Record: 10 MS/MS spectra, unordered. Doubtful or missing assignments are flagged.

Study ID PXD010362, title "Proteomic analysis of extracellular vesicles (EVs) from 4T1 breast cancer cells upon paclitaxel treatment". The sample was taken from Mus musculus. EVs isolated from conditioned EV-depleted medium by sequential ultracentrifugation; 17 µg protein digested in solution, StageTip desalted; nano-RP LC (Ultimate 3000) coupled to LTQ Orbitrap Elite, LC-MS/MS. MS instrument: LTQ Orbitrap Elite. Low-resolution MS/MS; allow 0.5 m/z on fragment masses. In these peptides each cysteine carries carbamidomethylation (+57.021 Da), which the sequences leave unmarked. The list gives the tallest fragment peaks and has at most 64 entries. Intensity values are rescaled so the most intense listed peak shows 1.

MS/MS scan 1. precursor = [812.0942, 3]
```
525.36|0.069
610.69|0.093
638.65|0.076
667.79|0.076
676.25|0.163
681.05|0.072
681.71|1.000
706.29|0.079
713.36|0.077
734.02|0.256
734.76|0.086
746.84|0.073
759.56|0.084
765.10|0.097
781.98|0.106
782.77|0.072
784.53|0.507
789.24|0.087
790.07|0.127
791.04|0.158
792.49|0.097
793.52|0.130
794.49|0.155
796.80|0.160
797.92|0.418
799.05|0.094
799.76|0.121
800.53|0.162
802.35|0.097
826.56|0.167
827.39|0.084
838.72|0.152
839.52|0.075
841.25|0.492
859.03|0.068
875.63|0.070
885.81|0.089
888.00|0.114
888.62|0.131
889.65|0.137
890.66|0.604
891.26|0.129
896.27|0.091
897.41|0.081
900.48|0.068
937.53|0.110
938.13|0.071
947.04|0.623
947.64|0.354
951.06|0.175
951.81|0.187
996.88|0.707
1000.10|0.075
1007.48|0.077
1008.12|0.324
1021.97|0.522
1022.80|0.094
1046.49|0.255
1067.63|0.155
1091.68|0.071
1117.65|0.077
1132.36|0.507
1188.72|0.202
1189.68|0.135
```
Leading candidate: unknown

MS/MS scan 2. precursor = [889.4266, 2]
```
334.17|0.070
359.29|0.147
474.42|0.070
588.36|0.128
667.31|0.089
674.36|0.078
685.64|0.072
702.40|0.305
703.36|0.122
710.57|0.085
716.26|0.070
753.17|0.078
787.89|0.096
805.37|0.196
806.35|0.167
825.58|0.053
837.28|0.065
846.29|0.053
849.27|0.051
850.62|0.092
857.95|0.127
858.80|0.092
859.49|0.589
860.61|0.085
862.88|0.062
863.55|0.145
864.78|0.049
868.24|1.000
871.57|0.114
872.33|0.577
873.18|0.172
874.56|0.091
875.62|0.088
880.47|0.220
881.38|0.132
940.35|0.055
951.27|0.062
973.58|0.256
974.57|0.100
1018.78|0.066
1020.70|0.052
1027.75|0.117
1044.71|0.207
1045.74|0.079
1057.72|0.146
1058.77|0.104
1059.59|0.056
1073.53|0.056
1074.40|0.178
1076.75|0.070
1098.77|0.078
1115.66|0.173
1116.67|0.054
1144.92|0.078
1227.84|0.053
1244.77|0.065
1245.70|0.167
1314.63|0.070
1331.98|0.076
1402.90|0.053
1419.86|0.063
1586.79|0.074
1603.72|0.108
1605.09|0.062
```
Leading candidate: unknown

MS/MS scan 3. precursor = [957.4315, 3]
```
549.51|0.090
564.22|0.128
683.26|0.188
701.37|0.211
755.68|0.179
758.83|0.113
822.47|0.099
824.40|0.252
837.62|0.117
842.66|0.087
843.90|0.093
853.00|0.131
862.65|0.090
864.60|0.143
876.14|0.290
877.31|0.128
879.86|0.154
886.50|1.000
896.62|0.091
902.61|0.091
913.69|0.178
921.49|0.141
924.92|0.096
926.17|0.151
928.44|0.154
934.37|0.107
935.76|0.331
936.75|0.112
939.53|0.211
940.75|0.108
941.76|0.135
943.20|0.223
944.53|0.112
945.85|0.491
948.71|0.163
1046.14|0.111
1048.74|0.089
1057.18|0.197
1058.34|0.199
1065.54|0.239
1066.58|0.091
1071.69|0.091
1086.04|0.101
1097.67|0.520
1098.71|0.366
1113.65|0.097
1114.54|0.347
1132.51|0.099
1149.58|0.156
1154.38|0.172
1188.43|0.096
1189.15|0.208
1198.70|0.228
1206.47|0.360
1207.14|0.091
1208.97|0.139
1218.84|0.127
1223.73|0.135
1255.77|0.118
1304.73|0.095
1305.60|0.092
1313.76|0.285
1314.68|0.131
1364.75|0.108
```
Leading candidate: not identified

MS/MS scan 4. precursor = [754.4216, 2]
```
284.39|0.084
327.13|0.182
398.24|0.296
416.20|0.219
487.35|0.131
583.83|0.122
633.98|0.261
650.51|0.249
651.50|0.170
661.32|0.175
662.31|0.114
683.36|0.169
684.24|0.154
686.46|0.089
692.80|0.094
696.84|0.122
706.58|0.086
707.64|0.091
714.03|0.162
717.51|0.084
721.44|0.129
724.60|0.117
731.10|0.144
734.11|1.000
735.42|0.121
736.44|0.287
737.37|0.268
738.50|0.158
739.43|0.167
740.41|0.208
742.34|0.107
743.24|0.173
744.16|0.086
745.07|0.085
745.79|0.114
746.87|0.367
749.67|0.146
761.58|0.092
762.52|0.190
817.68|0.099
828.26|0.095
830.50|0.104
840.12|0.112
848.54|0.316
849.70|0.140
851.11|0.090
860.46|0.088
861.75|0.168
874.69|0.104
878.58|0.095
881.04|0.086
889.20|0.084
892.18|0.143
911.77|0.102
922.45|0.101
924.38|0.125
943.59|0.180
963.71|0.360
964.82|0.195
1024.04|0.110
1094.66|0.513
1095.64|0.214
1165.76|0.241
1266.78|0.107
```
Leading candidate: unassigned

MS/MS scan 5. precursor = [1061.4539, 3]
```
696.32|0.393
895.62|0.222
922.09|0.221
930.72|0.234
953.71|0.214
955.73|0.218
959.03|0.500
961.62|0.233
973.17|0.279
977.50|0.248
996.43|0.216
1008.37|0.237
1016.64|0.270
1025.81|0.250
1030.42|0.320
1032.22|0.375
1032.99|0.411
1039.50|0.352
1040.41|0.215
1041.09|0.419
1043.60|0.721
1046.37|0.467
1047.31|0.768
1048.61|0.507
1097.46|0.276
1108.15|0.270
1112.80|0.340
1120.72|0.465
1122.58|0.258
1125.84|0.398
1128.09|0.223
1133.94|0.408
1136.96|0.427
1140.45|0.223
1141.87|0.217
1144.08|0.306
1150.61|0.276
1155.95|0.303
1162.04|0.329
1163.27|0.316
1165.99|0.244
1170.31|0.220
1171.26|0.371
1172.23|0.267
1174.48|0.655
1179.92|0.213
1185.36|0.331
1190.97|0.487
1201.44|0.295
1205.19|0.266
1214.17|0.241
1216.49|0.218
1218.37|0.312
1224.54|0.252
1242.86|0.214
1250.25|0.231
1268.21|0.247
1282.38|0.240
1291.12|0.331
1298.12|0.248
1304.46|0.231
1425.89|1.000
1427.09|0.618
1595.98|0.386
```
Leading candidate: unknown

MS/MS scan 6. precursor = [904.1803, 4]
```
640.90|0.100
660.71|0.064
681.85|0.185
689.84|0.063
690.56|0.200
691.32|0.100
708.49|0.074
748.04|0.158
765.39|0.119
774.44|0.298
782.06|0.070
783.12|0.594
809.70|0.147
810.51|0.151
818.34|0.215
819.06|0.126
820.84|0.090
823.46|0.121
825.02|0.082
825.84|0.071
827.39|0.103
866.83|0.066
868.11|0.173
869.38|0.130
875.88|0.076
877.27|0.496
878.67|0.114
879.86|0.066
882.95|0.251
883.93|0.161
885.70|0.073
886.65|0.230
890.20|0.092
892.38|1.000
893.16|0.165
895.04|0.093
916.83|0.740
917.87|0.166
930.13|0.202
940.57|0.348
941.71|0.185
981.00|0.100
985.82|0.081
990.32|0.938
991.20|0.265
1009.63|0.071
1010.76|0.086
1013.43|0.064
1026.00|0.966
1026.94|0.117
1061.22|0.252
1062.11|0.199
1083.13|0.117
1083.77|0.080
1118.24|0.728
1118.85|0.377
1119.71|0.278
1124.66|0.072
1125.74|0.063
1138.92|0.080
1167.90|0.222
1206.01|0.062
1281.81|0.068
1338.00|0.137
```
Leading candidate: not identified

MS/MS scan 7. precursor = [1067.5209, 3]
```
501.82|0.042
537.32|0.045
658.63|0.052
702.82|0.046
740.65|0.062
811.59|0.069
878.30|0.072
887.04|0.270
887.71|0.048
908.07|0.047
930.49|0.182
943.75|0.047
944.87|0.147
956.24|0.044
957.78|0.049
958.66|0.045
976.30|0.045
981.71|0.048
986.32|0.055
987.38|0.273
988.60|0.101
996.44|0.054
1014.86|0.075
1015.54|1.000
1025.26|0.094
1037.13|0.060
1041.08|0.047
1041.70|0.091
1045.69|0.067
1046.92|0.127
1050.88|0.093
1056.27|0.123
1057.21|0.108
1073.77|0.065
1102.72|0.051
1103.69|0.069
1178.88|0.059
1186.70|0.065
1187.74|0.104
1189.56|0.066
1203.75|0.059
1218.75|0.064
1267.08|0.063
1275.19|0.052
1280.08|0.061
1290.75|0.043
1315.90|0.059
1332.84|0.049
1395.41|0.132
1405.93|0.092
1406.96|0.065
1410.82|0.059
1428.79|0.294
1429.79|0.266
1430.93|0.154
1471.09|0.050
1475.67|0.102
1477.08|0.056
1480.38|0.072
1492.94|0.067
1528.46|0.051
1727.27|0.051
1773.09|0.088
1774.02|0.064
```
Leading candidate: none found

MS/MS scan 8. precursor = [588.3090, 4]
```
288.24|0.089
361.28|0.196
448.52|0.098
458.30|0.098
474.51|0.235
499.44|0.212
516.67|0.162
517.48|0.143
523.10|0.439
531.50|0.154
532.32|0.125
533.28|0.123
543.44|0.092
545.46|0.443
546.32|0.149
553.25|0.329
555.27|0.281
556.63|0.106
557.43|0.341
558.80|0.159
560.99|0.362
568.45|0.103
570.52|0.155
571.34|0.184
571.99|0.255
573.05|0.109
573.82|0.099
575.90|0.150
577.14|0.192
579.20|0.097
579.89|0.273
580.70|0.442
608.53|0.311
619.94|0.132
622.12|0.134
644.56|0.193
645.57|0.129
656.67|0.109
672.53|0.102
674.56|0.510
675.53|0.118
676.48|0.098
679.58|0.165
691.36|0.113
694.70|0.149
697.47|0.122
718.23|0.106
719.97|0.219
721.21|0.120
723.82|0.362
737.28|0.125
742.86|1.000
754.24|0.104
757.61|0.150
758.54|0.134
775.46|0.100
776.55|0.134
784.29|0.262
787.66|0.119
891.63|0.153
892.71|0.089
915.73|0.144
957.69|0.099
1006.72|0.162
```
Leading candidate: unassigned

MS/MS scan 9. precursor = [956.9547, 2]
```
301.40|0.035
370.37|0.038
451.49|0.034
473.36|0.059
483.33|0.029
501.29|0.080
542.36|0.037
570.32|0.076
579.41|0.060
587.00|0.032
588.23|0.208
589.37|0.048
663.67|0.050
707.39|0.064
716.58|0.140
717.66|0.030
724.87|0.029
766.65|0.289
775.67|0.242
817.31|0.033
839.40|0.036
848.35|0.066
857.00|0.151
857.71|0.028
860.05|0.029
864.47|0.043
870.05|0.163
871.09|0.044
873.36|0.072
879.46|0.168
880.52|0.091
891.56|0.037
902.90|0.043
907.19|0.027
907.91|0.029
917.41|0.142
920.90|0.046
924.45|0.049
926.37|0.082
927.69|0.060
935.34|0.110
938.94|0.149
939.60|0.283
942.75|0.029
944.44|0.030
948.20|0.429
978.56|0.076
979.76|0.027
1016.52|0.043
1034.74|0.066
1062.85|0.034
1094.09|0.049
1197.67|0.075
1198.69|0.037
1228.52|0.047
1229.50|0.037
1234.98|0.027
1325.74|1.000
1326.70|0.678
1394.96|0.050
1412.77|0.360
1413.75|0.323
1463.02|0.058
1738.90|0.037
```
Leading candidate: no reliable match

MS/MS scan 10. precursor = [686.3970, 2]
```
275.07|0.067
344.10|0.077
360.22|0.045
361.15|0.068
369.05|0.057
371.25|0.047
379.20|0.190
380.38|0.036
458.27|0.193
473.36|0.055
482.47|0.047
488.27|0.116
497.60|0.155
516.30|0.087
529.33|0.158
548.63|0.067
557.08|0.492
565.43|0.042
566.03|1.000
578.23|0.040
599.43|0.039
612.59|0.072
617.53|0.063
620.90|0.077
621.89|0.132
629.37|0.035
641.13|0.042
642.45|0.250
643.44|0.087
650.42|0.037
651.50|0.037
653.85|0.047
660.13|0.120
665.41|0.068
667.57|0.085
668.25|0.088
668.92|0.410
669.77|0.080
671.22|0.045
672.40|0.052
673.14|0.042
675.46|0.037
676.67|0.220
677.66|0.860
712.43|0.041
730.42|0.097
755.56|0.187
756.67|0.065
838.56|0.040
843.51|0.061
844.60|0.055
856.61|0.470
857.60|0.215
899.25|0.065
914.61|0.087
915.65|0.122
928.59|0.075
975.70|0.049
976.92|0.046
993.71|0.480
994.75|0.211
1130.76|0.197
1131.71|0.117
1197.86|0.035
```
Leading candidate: not identified